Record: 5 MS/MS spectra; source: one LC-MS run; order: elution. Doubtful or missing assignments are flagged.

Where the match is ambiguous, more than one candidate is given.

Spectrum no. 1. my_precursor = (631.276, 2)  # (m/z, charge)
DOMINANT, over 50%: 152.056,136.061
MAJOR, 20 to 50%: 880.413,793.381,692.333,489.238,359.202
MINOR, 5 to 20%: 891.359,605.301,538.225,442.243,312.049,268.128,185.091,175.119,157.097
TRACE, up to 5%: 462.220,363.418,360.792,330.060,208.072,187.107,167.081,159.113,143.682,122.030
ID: VSPSTSYT(ph)PSR
Conf.: confident, 98%
Close rivals: none
Modifications: phosphorylation on T8 | Chemical formula: C50H81N14O22P | Theoretical neutral mass: 1260.5387 Da | Cleavages seen: 4 of 10
What each peak is: 157.097 = int(SP-28) | 159.113 = a2 | 167.081 = int(SP-18) | 175.119 = y1 | 185.091 = int(SP) | 187.107 = b2 | 359.202 = y3 | 442.243 = y4-98 | 489.238 = y9-98(2+) | 538.225 = y9(2+) | 605.301 = y5-98 | 692.333 = y6-98 | 793.381 = y7-98 | 880.413 = y8-98 | 891.359 = y7

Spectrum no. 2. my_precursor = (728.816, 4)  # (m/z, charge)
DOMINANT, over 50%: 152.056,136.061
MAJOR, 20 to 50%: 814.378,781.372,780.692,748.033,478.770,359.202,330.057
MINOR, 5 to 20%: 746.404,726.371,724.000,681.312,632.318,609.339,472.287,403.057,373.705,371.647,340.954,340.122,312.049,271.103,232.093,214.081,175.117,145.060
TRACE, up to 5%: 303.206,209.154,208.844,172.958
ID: SGSGSVGNGSSRYS(ph)PSQNS(ph)PIHHIPSR
Conf.: doubtful, 35%
Close rivals: SGSGSVGNGSSRYS(ph)PS(ph)QNSPIHHIPSR, doubtful, 10%; SGSGSVGNGSS(ph)RYSPSQNS(ph)PIHHIPSR, doubtful, 5%; SGSGSVGNGS(ph)SRYSPSQNS(ph)PIHHIPSR, doubtful, 5%
The peaks do not settle the modification site.
What each peak is under the best match: 145.060 = b2 | 175.117 = y1 | 214.081 = b3-18 | 232.093 = b3 | 271.103 = b4-18 | 359.202 = y3 | 373.705 = y6(2+) | 472.287 = y4 | 478.770 = y8(2+) | 609.339 = y5 | 726.371 = y13-98(2+) | 746.404 = y6

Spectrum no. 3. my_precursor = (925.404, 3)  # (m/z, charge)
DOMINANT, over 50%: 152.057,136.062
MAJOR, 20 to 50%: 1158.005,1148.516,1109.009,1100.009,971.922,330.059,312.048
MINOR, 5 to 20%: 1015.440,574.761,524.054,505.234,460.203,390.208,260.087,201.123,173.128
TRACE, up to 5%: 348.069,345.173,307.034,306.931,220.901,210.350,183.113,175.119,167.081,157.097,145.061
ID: LSSGDPSTSPSLSQTT(ph)PSKDTDDQSR
Conf.: tentative, 45%
Close rivals: LSSGDPSTSPSLS(ph)QTTPSKDTDDQSR, doubtful, 15%; LSSGDPSTSPS(ph)LSQTTPSKDTDDQSR, doubtful, 15%; LSSGDPSTSPSLSQT(ph)TPSKDTDDQSR, doubtful, 10%
The peaks do not settle the modification site.
What each peak is under the best match: 173.128 = a2 | 175.119 = y1 | 183.113 = b2-18 | 201.123 = b2 | 260.087 = int(SGD) | 345.173 = b4 | 390.208 = y3 | 460.203 = b5 | 505.234 = y4 | 574.761 = y10(2+) | 971.922 = y17(2+) | 1015.440 = y18(2+) | 1109.009 = y21-98(2+) | 1148.516 = y10 | 1158.005 = y21(2+)

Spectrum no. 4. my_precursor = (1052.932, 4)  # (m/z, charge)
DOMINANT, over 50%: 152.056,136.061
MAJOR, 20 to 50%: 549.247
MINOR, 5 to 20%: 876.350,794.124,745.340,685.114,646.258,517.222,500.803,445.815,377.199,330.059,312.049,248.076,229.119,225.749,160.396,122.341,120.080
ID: VESSENVPSPTHPPVVINAADDDEDDDDQFS(ph)EEGDETK
Conf.: tentative, 40%
Close rivals: VESSENVPS(ph)PTHPPVVINAADDDEDDDDQFSEEGDETK, doubtful, 15%
The peaks do not settle the modification site.
What each peak is under the best match: 120.080 = imm. F | 229.119 = b2 | 377.199 = y3 | 549.247 = y5 | 646.258 = b6 | 745.340 = b7 | 876.350 = y8-98

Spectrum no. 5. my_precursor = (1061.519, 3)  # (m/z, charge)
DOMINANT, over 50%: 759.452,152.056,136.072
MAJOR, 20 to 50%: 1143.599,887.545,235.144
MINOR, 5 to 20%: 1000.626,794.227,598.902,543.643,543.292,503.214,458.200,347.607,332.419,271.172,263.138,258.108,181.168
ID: YVEQYVGTEGASSS(ph)PTEGFLLKPVFLQR
Conf.: doubtful, 30%
Close rivals: YVEQYVGTEGASS(ph)SPTEGFLLKPVFLQR, doubtful, 5%; YVEQYVGTEGASSSPT(ph)EGFLLKPVFLQR, doubtful, 5%; YVEQYVGTEGAS(ph)SSPTEGFLLKPVFLQR, doubtful, 5%
The peaks do not settle the modification site.
What each peak is under the best match: 235.144 = a2 | 258.108 = int(EQ) | 263.138 = b2 | 503.214 = b4-17 | 759.452 = y6 | 887.545 = y7 | 1000.626 = y8

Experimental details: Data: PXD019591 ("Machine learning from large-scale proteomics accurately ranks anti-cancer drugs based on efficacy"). Taxonomy: Homo sapiens. The sample: material: cancer cell line. The digest was prepared with trypsin. Note that the instrument was Q Exactive Plus.